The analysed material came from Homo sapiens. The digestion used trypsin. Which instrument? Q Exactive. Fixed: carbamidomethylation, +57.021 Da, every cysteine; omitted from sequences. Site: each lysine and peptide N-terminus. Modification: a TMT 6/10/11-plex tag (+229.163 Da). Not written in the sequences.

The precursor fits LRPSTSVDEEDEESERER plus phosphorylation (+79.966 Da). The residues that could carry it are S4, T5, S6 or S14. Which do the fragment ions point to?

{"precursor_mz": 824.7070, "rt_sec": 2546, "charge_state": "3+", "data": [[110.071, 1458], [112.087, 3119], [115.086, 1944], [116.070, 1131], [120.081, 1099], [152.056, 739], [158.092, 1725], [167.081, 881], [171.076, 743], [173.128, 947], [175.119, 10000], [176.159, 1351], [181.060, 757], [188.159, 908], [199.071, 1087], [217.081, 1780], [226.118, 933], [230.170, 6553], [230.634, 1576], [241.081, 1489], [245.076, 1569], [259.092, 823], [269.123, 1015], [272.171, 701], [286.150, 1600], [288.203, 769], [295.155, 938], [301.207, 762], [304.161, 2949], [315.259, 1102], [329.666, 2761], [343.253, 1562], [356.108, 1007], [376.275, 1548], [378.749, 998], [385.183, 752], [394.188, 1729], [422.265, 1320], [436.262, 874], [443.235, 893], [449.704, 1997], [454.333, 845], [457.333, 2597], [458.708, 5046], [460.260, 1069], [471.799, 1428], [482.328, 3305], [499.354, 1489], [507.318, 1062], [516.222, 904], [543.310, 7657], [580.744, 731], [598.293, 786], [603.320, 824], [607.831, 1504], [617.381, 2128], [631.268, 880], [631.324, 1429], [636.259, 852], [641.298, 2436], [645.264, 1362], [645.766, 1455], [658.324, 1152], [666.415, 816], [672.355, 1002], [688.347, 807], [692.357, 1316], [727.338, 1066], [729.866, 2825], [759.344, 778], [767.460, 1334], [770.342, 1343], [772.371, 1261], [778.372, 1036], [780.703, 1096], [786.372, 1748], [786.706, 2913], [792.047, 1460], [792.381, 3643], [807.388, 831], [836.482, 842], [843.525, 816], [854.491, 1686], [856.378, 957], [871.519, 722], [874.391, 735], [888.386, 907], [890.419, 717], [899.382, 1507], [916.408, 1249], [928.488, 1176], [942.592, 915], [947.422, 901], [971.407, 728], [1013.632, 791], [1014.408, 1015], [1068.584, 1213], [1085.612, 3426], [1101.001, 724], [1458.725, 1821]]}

The modified residue is S14: LRPSTSVDEEDEES(+79.97)ERER. The site that agrees with b8²⁺ at 543.310, b11²⁺ at 729.866 and b8 at 1085.612 is S14 and not S6. Looking at b8²⁺ at 543.310, b11²⁺ at 729.866 and b8 at 1085.612, the match is with S14, not with T5. The evidence from b8²⁺ at 543.310, b11²⁺ at 729.866 and b8 at 1085.612 fits S14 and not S4.

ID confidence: high, 99%
Matched peaks:
mz,ion
175.119,y1
543.310,b8²⁺
230.170,intact tag
458.708,y7-H3PO4²⁺
792.381,precursor-H3PO4³⁺ iso1
1085.612,b8
482.328,b2-NH3
112.087,immonium R-NH3
304.161,y2
729.866,b11²⁺
329.666,y5-H3PO4²⁺
1458.725,b11
217.081,internal-DE-CO
394.188,y6-H3PO4²⁺
158.092,y1-NH3
854.491,b6-NH3
286.150,y2-H2O
230.634,y3²⁺
245.076,internal-DE
343.253,b1
607.831,b9²⁺
241.081,internal-EE-H2O
499.354,b2
792.047,precursor-H3PO4³⁺
645.766,y10-H3PO4²⁺ iso1
645.264,y10-H3PO4²⁺
767.460,b5-NH3
916.408,y7-H3PO4
1068.584,b8-NH3
658.324,y5-H3PO4
315.259,a1
460.260,y3
672.355,b10²⁺
295.155,y4²⁺
516.222,y8-H3PO4²⁺
443.235,y3-NH3
436.262,b6²⁺
259.092,internal-EE
666.415,b4-NH3
843.525,a6
580.744,y9-H3PO4²⁺
871.519,b6